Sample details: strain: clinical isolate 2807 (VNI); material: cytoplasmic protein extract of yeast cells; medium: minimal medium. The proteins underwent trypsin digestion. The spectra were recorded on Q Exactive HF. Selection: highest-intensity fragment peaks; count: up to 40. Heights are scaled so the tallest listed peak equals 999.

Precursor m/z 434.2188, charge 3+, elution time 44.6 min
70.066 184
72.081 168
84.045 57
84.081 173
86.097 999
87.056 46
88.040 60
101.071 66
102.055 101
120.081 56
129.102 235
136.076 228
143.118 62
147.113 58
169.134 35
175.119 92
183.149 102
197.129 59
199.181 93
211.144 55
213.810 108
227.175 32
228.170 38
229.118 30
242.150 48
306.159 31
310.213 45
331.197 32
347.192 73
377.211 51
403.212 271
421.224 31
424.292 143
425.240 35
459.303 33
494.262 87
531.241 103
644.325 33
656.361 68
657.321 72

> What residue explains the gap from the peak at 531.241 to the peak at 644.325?
Gap of 113.084 observed, consistent with residue mass 113.084 for leucine or isoleucine (L/I).

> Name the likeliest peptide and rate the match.
SKEDAIYFAEK
Estimated confidence: 99%
Close rivals: none found

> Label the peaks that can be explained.
86.097	immonium L/I
129.102	y1-H2O
136.076	immonium Y
84.081	immonium K-NH3
531.241	b5
102.055	immonium E
494.262	y4
347.192	y3
657.321	y5
88.040	immonium D
147.113	y1
84.045	immonium E-H2O
120.081	immonium F
644.325	b6
421.224	y7^2